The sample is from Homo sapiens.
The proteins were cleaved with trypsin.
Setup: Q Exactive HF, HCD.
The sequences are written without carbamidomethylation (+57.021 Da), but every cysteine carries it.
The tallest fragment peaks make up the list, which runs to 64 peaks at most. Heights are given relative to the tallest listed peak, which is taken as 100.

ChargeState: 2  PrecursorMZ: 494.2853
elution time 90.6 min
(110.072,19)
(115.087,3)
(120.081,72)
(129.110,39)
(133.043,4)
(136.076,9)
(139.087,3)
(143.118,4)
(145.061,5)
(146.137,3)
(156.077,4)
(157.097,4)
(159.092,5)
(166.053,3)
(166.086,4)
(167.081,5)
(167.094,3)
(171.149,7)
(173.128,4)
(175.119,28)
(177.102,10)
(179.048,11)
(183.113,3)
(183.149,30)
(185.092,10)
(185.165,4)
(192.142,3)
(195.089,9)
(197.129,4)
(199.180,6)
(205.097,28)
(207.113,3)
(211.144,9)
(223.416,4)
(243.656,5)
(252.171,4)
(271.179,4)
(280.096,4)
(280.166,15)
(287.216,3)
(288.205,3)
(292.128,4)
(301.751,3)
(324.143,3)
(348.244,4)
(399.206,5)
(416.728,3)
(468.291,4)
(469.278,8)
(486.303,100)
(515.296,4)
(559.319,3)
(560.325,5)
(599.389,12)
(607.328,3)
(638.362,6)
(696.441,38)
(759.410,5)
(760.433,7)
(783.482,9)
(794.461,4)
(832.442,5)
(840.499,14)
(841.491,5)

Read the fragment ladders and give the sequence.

A neutral mass of 986.556 Da follows from the precursor at m/z 494.2853 with charge 2+.

From the C-terminus, the y series, with water plus one proton (19.018) as its origin:
y1 175.119: +156.101 = R
y2 288.205: +113.086 = L/I
y4 486.303: +198.098 = a gap that could be P + T
y5 599.389: +113.086 = L/I
y6 696.441: +97.052 = P
y8 840.499: +144.058 = a gap that could be G + S
Difference between MH+ and the last y ion: 147.06 = F

We read the b series from the N-terminus, starting from a proton (1.007):
b2 205.097: +204.090 = a gap that could be F + G
b3 292.128: +87.031 = S

Across the two ladders, b 205.097 to the complement of y 840.499: 57.03 = G

Combined: FGSPL<gap 198.098>LR. These steps give only the mass of each gap. L stands for leucine or isoleucine, which have the same mass.

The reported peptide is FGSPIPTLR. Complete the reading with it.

198.098: PT, 198.100 by calculation
Peptide mass: 986.555 Da (calculated).

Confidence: firm, 99%
Fragment assignments:
m/z 120.081: immonium F
m/z 145.061: int GS
m/z 157.097: int SP-CO
m/z 167.081: int SP-H2O
m/z 175.119: y1
m/z 177.102: a2
m/z 183.149: int PI-CO
m/z 185.092: int SP
m/z 205.097: b2
m/z 211.144: int PI
m/z 243.656: y4^2
m/z 271.179: y2-NH3
m/z 288.205: y2
m/z 292.128: b3
m/z 468.291: y4-H2O
m/z 469.278: y4-NH3
m/z 486.303: y4
m/z 599.389: y5
m/z 696.441: y6
m/z 840.499: y8